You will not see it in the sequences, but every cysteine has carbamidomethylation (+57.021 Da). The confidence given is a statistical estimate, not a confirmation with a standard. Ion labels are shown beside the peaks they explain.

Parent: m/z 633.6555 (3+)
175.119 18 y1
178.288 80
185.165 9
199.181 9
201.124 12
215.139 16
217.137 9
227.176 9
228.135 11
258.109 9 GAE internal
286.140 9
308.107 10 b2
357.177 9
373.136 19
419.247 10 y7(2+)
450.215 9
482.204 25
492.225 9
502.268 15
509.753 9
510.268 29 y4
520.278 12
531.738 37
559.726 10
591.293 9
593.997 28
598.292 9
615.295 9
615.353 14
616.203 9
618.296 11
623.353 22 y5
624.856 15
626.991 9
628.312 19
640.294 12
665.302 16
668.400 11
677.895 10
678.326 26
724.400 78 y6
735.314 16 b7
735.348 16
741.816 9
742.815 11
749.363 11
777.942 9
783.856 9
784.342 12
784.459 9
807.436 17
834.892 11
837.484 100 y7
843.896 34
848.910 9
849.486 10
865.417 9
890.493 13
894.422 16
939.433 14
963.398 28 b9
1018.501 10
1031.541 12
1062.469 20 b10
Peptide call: FCGAEGLNNVITLSTFR
ID confidence: 99%
Could also be: none
PTMs: only the fixed ones | Chemical formula: C83H131N23O26S | Theoretical neutral mass: 1897.9356 Da | Precursor mass error: +4.8 ppm | Intensity explained: 31% | Backbone bonds with an ion: 8 of 16 | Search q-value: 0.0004 | Species: Escherichia coli | Observed mass: 1897.945 Da | Order not fixed by the main ion series: F1-C2, G3-L7, S14-F16

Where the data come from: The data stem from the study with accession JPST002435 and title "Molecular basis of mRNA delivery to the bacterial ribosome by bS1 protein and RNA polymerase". The sample was sourced from Escherichia coli. The sample: fraction: peptide SEC fraction 9. The proteins underwent trypsin digestion. Instrument: Orbitrap Fusion Lumos, HCD.